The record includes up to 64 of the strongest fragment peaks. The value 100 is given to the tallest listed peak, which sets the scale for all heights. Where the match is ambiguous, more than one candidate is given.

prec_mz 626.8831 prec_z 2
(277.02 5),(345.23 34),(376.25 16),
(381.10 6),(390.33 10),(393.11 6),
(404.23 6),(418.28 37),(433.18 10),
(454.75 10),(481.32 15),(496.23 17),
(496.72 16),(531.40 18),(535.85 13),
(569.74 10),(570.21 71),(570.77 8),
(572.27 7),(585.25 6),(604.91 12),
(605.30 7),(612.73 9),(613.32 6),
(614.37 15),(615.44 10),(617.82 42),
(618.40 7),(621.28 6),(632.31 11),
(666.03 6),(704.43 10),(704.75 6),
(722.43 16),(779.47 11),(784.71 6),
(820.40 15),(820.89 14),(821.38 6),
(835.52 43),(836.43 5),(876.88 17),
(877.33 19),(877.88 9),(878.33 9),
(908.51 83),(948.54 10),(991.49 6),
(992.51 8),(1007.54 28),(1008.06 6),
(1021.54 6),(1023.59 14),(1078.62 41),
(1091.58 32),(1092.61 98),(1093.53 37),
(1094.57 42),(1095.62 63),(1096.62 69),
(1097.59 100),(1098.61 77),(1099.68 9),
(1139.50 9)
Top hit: [+304.2071]-LLTFEVAR
Chance of being right: 0.99
Calculated mass: 1251.7512 Da; Precursor error: +0.4 ppm; Neutral mass: 1251.752 Da; Residues whose order the peaks leave open: none
Ions assigned: [(345.23, "y3"), (390.33, "a1"), (418.28, "b1"), (531.40, "b2"), (614.37, "b3-18"), (617.82, "precursor-18^2"), (621.28, "y5"), (632.31, "b3"), (704.43, "y6-18"), (722.43, "y6"), (779.47, "b4"), (835.52, "y7"), (836.43, "y7 13C"), (908.51, "b5"), (1007.54, "b6"), (1078.62, "b7")]

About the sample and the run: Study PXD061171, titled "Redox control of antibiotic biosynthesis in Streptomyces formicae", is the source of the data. Taxonomy: Streptomyces formicae. The sample: material: whole-cell biomass; medium: SFM agar; time: 5 days growth. Enzymatic digestion was performed using trypsin. How were the spectra acquired? On Orbitrap Eclipse, using CID. Expect fragment mass errors of up to 0.5 m/z.